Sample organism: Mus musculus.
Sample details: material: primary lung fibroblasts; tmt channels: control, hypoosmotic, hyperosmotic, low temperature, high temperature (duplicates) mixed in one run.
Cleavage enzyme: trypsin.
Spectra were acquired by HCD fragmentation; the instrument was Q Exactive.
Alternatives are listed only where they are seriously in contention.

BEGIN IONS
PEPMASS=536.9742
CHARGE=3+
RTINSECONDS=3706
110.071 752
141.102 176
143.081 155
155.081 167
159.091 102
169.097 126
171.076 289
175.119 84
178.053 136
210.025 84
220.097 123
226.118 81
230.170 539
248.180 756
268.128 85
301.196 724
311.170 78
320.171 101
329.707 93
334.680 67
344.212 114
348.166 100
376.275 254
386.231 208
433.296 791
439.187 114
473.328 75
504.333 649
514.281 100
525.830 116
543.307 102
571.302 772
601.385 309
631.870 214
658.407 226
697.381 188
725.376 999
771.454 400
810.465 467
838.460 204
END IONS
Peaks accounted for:
376.28,y1
433.30,y2
504.33,y3
601.39,y4
301.20,y4^2+
658.41,y5
329.71,y5^2+
771.45,y6
386.23,y6^2+
344.21,b2
514.28,b4
571.30,b5
725.38,b7
838.46,b8
543.31,a5
697.38,a7
810.47,a8
141.10,PA-CO internal
143.08,GP(+15.99)-CO internal
155.08,GP internal
169.10,PA internal
171.08,GP(+15.99) internal
226.12,GPA internal
268.13,P(+15.99)GP internal
230.17,cleaved tag
Matches:
* (+229.16)-GGP(+15.99)GGPGLP(+15.99)GPAGK(+229.16)	moderate